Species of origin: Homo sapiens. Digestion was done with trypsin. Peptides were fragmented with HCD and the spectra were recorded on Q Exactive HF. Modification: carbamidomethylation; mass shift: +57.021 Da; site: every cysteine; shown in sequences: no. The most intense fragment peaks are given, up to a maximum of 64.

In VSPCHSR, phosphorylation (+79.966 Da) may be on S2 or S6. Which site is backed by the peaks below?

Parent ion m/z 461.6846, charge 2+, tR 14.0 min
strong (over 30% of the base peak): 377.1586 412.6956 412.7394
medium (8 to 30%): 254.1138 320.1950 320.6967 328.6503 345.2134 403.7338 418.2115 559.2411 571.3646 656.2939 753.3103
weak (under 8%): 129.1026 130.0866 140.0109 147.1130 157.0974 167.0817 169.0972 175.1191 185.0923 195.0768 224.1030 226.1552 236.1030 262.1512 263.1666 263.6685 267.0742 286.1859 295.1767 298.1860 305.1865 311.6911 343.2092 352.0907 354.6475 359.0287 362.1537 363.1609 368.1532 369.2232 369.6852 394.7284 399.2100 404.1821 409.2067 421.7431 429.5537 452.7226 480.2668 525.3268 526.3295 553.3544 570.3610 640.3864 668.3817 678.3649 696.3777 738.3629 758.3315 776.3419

Take y5^2+ at 328.6503, y4 at 559.2411 and y5 at 656.2939: this evidence fits S2 and not S6. Result: site S2, VS[+79.9663]PCHSR.

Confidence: confident
Annotation: 412.70 is parent-98^2+; 328.65 is y5^2+; 559.24 is y4; 656.29 is y5; 399.21 is y3; 363.16 is y6-98^2+; 175.12 is y1; 262.15 is y2; 169.10 is b2-98; 267.07 is b2